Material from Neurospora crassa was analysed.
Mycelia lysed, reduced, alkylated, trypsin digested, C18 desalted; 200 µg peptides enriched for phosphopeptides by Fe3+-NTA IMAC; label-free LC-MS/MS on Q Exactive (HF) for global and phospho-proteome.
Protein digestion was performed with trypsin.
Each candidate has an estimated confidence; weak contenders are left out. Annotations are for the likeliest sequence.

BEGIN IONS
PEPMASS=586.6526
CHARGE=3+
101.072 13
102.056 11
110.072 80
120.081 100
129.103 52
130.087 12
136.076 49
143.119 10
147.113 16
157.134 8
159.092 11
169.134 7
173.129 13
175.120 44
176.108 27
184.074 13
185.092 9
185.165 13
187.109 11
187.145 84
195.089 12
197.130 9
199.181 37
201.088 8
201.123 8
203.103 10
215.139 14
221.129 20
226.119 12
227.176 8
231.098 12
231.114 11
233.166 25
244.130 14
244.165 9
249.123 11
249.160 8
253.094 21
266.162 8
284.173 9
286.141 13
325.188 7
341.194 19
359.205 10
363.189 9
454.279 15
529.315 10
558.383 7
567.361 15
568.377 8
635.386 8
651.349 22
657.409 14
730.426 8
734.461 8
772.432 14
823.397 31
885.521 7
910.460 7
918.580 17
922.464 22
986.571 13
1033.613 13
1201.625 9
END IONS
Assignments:
m/z 147.113: y(1)+
m/z 284.173: y(2)+
m/z 341.194: y(3)+
m/z 454.279: y(4)+
m/z 567.361: y(5)+
m/z 730.426: y(6)+
m/z 1201.625: y(11)+
m/z 215.139: b(2)+
m/z 129.103: y(1)-H2O+
m/z 130.087: y(1)-NH3+
m/z 266.162: y(2)-H2O+
m/z 197.130: b(2)-H2O+
m/z 187.145: a(2)+
m/z 286.141: internal GLD
m/z 102.056: Imm-E
m/z 110.072: Imm-H
m/z 136.076: Imm-Y
First choice: TIDKVGGLDEYLLGHK
Confidence in the match: near certain
PTMs: none; Molecular formula: C79H128N20O25; Error: +0.0 ppm; Explained intensity: 37%; Bonds covered: 8 of 15; Protein match: Large ribosomal subunit protein bL28m (mrpl24, Q7SC44); Protein positions: 148-163; Organism: Neurospora crassa